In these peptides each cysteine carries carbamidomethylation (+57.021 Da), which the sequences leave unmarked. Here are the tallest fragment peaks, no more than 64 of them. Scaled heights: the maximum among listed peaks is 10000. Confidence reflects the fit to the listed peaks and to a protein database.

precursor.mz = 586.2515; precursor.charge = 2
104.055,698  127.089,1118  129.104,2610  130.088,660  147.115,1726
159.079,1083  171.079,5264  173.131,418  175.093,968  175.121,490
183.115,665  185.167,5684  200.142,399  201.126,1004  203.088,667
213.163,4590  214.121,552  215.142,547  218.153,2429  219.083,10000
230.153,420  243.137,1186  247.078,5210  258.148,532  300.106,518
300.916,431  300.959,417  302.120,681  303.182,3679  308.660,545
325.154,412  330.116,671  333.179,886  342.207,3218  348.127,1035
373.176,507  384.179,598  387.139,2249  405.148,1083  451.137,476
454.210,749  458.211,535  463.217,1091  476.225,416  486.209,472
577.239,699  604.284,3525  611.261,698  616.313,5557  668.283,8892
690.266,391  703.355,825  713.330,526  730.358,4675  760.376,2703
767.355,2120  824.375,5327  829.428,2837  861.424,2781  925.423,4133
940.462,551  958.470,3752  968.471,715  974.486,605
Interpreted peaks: y1 +K (147.12) | y2 +A (218.15) | y3 +D (333.18) | y5 +M[Oxidation]M (611.26) | y6 +G (668.28) | y7 +V (767.36) | y7++ (384.18) | y8 +G (824.38) | y9 +T (925.42) | y9++ (463.22) | b2 +DM (247.08) | b3 +T (348.13) | b4 +G (405.15) | y1-H2O (129.10) | y1-NH3 (130.09) | y2-H2O (200.14) | y2-NH3 (201.13) | y6-CH4SO (604.28) | y7-CH4SO (703.36) | y8-CH4SO (760.38) | y9-CH4SO (861.42) | y9-H2O++ (454.21) | b3-H2O (330.12) | b4-H2O (387.14) | b5-H2O (486.21) | b7-H2O (690.27) | a2 (219.08) | int(TG) (159.08) | int(GVG) (214.12) | int(TGV) (258.15) | int(GM[Oxidation]MD) (451.14) | imm M (104.06)
Call: DMTGVGM[Oxidation]MDAK (50%); DMTGVGMM[Oxidation]DAK (50%)

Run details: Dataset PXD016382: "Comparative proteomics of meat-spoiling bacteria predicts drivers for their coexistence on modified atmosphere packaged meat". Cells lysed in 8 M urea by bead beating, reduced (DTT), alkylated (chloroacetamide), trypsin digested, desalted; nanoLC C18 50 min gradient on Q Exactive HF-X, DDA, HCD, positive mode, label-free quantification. The sample: material: bacterial cells; medium: meat simulation medium; time: exponential growth phase. Digested with trypsin. The peptide ions were fragmented by HCD; the mass spectrometer was Q Exactive HF-X.